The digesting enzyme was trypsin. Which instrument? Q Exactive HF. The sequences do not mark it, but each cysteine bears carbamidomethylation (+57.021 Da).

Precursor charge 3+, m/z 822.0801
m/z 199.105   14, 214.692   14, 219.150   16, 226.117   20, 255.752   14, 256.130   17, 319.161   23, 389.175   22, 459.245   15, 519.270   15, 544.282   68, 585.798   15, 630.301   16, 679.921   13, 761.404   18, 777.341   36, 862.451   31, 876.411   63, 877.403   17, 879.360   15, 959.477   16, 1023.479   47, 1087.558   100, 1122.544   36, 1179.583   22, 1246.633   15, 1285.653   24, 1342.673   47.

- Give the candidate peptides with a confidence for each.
  KVEESGM[+15.9949]VFVGPTPQTIESLGDK
Probability: 0.99

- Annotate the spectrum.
  y3 = 319.16, y5 = 519.27, y7 = 761.40, y8 = 862.45, y10 = 1087.56, y10(2+) = 544.28, y12 = 1285.65, y13 = 1342.67, b6 = 630.30, b7 = 777.34, b7(2+) = 389.18, b8 = 876.41, b9 = 1023.48, b10 = 1122.54, b11 = 1179.58, y11-18(2+) = 585.80, b9-64 = 959.48, int PT = 199.11, int PQ = 226.12, int GPT = 256.13

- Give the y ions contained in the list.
  y3, y5, y7, y8, y10, y12 and y13.